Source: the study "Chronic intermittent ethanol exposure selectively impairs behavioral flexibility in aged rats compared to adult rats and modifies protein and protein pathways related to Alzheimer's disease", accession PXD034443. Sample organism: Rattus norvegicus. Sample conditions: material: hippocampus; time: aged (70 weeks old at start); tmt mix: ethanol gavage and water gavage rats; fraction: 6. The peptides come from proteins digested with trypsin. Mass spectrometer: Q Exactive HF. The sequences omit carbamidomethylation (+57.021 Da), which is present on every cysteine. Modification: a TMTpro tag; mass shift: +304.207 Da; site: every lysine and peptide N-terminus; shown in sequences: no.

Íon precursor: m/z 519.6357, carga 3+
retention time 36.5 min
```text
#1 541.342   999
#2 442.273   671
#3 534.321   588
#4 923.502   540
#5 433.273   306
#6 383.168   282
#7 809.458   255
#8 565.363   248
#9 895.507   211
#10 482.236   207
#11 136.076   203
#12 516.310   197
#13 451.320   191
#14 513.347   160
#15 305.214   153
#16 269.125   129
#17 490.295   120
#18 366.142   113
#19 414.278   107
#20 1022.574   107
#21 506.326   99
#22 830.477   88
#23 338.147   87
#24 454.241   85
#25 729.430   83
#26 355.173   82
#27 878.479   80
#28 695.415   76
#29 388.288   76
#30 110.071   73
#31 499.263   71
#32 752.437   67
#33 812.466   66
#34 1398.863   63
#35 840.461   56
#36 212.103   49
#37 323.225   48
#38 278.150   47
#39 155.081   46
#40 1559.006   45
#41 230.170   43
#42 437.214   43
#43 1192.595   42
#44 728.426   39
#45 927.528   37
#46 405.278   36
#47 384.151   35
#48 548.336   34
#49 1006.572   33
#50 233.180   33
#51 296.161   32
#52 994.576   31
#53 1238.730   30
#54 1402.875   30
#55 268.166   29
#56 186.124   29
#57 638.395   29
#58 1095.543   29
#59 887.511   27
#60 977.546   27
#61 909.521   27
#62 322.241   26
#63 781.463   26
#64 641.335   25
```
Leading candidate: QTPPTYNK (prob. 99%)
Mods: only the fixed ones; Elemental formula: C58[13C]14H115N13[15N]4O20; Precursor mass error: -0.2 ppm; Bond coverage: 5 of 7; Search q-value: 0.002; Protein: V-type proton ATPase 116 kDa subunit a 1 (Atp6v0a1, P25286); Protein positions: 359-366; Specificity: one end was not made by the enzyme
Fragment ions: 136.08 is imm Y, 278.15 is internal TPP-H2O, 296.16 is internal TPP, 305.21 is tag ion, 405.28 is a(1), 433.27 is b(1), 451.32 is y(1), 506.33 is a(2), 516.31 is b(2)-H2O, 534.32 is b(2), 548.34 is y(2)-NH3, 565.36 is y(2), 728.43 is b(4)